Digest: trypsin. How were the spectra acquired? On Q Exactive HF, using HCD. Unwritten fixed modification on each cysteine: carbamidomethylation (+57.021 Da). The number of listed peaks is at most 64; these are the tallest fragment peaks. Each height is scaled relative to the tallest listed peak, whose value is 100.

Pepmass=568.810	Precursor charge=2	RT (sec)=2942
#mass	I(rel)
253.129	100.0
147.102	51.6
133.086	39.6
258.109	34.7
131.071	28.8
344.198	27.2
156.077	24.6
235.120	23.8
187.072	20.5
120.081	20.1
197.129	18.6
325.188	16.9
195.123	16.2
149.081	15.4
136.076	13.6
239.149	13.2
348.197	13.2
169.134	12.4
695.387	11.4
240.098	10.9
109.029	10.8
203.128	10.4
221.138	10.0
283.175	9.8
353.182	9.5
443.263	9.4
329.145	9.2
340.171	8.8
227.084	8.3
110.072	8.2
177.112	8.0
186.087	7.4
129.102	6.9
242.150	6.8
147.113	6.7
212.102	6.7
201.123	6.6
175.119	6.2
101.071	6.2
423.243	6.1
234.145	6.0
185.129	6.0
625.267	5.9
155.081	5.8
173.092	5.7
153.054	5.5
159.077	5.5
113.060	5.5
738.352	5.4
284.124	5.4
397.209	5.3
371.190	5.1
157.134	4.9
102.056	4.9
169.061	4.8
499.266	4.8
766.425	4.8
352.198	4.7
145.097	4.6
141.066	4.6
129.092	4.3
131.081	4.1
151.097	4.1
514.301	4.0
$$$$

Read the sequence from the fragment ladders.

The precursor at m/z 568.810, charge 2+, has a neutral mass of 1135.605 Da.

y-ion series, C-terminus onward, starting at 19.018 (water plus a proton):
y1 156.077: +137.059 = H
y2 253.129: +97.052 = P
y3 352.198: +99.069 = V
y4 499.266: +147.068 = F
y6 695.387: +196.121 = a gap that could be P + V
y7 766.425: +71.038 = A
What remains between the final y ion and the whole peptide (MH+)? 370.19 = an unread stretch

In the b series, reading runs from the N-terminus and begins at a proton (1.007):
b ion 187.072: +186.065 = a gap that could be W, or A + D, or E + G
b ion 258.109: +71.037 = A
b ion 371.190: +113.081 = L/I

That gives (186.065 Da)ALA(196.121 Da)FVPH; these steps do not settle the rest. L stands for leucine or isoleucine, which have the same mass.

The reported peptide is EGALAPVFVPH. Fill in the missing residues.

EG weighs 186.064, for the gap of 186.065.
PV weighs 196.121, for the gap of 196.121.
The peptide's calculated mass is 1135.603 Da.

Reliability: 0.99
Annotation:
* 156.08 = y1+
* 253.13 = y2+
* 352.20 = y3+
* 499.27 = y4+
* 695.39 = y6+
* 348.20 = y6++
* 766.43 = y7+
* 187.07 = b2+
* 258.11 = b3+
* 371.19 = b4+
* 235.12 = y2-H2O+
* 169.06 = b2-H2O+
* 240.10 = b3-H2O+
* 353.18 = b4-H2O+
* 102.06 = a1+
* 159.08 = a2+
* 242.15 = int GAL
* 344.20 = int PVF
* 443.26 = int PVFV
* 110.07 = imm. H
* 120.08 = imm. F